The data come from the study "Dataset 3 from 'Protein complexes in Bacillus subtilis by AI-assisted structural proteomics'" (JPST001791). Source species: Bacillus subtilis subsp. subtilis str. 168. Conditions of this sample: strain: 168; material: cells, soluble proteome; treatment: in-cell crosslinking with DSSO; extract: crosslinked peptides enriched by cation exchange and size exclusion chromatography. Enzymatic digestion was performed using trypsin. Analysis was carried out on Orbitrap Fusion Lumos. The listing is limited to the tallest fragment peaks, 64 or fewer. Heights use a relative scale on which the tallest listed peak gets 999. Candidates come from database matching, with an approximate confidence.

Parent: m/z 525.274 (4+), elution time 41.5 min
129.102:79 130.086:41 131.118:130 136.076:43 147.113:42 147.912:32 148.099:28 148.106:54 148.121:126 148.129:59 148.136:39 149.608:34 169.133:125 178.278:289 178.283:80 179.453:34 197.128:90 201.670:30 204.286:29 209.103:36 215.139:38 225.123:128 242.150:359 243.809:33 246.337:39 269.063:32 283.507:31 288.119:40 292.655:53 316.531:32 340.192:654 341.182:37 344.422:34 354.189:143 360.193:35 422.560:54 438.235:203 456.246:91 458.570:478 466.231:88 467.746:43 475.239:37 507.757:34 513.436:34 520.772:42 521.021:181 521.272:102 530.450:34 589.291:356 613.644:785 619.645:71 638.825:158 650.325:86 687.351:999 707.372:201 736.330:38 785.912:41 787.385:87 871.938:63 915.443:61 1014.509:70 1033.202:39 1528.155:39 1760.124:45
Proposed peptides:
- LQPGDTLPVYVQHNQNFK (near certain, 99%)
Modified residues: none
Calculated mass: 2097.0643 Da
Share of listed intensity explained: 51%
Neutral mass: 2097.067 Da
What each peak is: 687.351 -> y11^2 | 458.570 -> y11^3 | 242.150 -> b2 | 589.291 -> y9^2 | 707.372 -> b7-H2O | 521.021 -> precursor-NH3^4 | 638.825 -> y10^2 | 225.123 -> b2-NH3 | 169.133 -> int(PV-CO) | 521.272 -> precursor-NH3^4+i | 197.128 -> int(PV) | 787.385 -> y6 | 650.325 -> y5 | 129.102 -> y1-H2O | 619.645 -> y16^3 | 1014.509 -> y8 | 915.443 -> y7 | 136.076 -> imm(Y) | 147.113 -> y1 | 520.772 -> precursor-H2O^4 | 130.086 -> y1-NH3 | 215.139 -> int(TL) | 360.193 -> int(PVY) | 507.757 -> y8^2